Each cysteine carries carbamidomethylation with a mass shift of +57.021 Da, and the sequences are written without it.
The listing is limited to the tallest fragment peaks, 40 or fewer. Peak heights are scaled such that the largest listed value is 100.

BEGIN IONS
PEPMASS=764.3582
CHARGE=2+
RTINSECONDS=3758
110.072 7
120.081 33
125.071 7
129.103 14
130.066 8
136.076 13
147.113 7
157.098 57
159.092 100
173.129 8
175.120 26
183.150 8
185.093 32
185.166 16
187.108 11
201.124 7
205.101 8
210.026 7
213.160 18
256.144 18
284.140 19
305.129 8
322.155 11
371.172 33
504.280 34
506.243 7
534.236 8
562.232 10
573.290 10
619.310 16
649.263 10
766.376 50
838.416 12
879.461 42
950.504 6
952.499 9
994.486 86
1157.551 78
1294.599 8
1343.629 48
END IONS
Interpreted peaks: 175.120 y1 +R, 504.280 y4 +TVE, 619.310 y5 +D, 766.376 y6 +F, 879.461 y7 +L, 994.486 y8 +D, 1157.551 y9 +Y, 1343.629 y10 +W, 185.093 b2 +SP, 371.172 b3 +W, 534.236 b4 +Y, 649.263 b5 +D, 157.098 a2, 506.243 a4, 173.129 TV-CO internal, 201.124 TV internal, 256.144 PW-CO internal, 284.140 PW internal, 562.232 PWYD internal, 120.081 imm(F), 136.076 imm(Y), 159.092 imm(W)
Possible sequences:
  SPWYDLFDTVER (prob. 99%)
Modified residues: none
Molecular formula: C71H98N16O22
Mass error: -1.5 ppm
Matched intensity: 81%
Species: Gibberella zeae
Residues the ladder does not order: S1-P2, T9-E11

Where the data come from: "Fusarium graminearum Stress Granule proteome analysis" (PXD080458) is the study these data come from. Sample organism: Fusarium graminearum. Sample details: extract: stress granule-enriched fraction. The digestion used trypsin. The measurements were made on Q Exactive.